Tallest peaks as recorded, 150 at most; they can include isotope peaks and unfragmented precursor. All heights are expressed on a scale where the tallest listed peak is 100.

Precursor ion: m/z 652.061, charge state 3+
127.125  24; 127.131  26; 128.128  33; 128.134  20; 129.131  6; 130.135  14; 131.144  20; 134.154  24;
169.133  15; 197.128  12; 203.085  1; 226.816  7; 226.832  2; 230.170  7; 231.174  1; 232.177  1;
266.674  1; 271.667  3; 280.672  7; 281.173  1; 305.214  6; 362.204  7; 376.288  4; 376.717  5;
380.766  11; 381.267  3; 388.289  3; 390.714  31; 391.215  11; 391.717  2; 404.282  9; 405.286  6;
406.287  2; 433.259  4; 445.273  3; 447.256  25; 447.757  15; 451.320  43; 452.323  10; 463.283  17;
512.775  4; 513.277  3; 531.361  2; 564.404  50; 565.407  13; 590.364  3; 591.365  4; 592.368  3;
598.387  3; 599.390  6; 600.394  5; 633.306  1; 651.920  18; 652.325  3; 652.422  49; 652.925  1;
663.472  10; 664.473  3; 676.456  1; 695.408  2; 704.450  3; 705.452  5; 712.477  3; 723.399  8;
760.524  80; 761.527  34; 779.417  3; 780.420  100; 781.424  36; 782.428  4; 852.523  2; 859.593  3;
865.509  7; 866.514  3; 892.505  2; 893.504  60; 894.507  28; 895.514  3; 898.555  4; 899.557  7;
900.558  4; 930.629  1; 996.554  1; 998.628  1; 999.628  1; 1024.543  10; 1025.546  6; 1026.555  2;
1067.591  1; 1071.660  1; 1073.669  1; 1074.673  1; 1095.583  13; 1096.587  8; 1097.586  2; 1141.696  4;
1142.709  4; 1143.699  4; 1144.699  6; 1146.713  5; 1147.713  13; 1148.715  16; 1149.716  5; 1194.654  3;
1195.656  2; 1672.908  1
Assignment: [TMTpro]-GTPYGLMAVPVIK[TMTpro] [0.99]
Chemical formula: C79[13C]14H154N16[15N]4O22S; Explained intensity: 69%; Backbone bonds with an ion: 10 of 12; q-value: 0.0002; Precursor neutral mass: 1953.161 Da; Residues whose order the peaks leave open: G1-T2, P3-Y4
Annotation:
  451.32 y1
  564.40 y2
  663.47 y3
  760.52 y4
  380.77 y4^2
  859.59 y5
  930.63 y6
  463.28 b2
  723.40 b4
  780.42 b5
  893.50 b6
  1024.54 b7
  1095.58 b8
  1194.65 b9
  445.27 b2-H2O
  695.41 a4
  865.51 a6
  996.55 a7
  1067.59 a8
  169.13 int(VP-CO)
  197.13 int(VP)
  203.09 int(MA)
  633.31 int(PYGLMA)
  305.21 cleaved tag
  127.13 tag reporter
  127.13 tag reporter
  128.13 tag reporter
  128.13 tag reporter
  129.13 tag reporter
  130.14 tag reporter
  131.14 tag reporter
  134.15 tag reporter
  381.27 y4^2 13C
  452.32 y1 13C
  565.41 y2 13C
  664.47 y3 13C
  761.53 y4 13C
  781.42 b5 13C
  782.43 b5 13C2
  866.51 a6 13C
  894.51 b6 13C
  895.51 b6 13C2
  1025.55 b7 13C
  1026.56 b7 13C2
  1096.59 b8 13C
  1097.59 b8 13C2
  1195.66 b9 13C

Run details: The digestion used trypsin. These spectra were measured on Orbitrap Fusion Lumos.